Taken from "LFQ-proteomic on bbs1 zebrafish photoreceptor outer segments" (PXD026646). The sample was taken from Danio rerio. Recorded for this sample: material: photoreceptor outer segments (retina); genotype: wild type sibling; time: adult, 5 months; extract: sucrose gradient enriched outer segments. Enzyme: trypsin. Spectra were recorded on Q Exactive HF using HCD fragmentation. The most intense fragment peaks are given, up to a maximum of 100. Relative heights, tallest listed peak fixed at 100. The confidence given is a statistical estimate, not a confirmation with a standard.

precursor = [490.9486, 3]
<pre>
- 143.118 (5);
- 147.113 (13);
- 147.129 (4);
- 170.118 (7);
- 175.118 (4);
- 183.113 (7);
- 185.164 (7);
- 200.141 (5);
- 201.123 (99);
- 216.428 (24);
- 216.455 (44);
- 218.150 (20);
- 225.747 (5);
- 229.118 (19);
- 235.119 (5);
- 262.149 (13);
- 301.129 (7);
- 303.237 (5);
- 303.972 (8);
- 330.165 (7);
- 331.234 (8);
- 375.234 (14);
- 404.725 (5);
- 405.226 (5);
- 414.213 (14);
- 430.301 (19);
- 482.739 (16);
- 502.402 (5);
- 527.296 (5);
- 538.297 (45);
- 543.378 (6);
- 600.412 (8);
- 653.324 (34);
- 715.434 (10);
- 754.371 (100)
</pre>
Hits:
1. LYHITQDGIVIAK [99%]
Formula: C68H111N17O19
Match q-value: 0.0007
Protein: Cadherin-related family member 5 isoform X1 (cdhr5-rs, A0A8M9Q131)
Protein positions: 425-437
Measured neutral mass: 1469.824 Da
Stretches of unproven order: L1-H3, T5-Q6, G8-I9
Assignments: 147.113 y(1) +K | 218.150 y(2) +A | 331.234 y(3) +I | 430.301 y(4) +V | 600.412 y(6) +GI | 715.434 y(7) +D | 414.213 b(3) +LYH | 527.296 b(4) +I | 200.141 y(2)-H2O | 201.123 y(2)-NH3